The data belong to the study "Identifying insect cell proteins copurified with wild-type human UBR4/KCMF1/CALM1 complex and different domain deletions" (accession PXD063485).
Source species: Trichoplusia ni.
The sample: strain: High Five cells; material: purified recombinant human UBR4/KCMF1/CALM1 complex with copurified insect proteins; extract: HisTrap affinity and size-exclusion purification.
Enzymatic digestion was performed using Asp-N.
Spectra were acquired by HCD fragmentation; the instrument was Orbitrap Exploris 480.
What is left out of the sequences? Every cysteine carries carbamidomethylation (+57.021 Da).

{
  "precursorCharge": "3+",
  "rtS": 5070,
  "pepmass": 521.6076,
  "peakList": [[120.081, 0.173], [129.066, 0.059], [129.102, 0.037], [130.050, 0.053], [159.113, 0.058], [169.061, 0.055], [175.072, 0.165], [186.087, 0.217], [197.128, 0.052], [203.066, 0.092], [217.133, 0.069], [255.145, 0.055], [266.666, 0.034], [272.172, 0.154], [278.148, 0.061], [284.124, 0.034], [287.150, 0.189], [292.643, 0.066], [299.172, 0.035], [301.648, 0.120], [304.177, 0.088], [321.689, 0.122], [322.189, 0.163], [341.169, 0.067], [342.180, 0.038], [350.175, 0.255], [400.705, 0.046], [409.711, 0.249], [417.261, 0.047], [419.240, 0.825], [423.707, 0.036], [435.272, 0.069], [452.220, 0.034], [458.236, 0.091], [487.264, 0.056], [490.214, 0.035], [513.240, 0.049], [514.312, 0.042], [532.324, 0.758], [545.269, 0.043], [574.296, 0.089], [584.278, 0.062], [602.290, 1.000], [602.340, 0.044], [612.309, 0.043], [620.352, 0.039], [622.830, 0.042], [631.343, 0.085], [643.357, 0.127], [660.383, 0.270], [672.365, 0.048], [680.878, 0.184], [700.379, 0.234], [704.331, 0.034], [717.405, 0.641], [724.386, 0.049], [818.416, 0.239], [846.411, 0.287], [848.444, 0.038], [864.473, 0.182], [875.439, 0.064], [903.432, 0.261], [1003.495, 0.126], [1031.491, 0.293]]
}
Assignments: 272.172 [y2], 419.240 [y3], 532.324 [y4], 266.666 [y4++], 660.383 [y5], 717.405 [y6], 864.473 [y7], 631.343 [y11++], 680.878 [y12++], 203.066 [b2], 458.236 [b4], 545.269 [b5], 602.290 [b6], 301.648 [b6++], 350.175 [b7++], 846.411 [b8], 423.707 [b8++], 903.432 [b9], 452.220 [b9++], 1031.491 [b10], 255.145 [y2-NH3], 514.312 [y4-H2O], 643.357 [y5-NH3], 700.379 [y6-NH3], 622.830 [y11-NH3++], 672.365 [y12-NH3++], 284.124 [b3-H2O], 584.278 [b6-H2O], 292.643 [b6-H2O++], 341.169 [b7-H2O++], 175.072 [a2], 574.296 [a6], 818.416 [a8], 875.439 [a9], 1003.495 [a10], 186.087 [int GQ], 299.172 [int GQI], 304.177 [int FR], 417.261 [int IFR], 120.081 [imm(F)]
Best hit: DSVRSGPFGQIFRP
Probability correct: 75%
Lower-ranked matches: DSVRSGPFGQLFRP - 25%
Precursor neutral mass: 1561.801 Da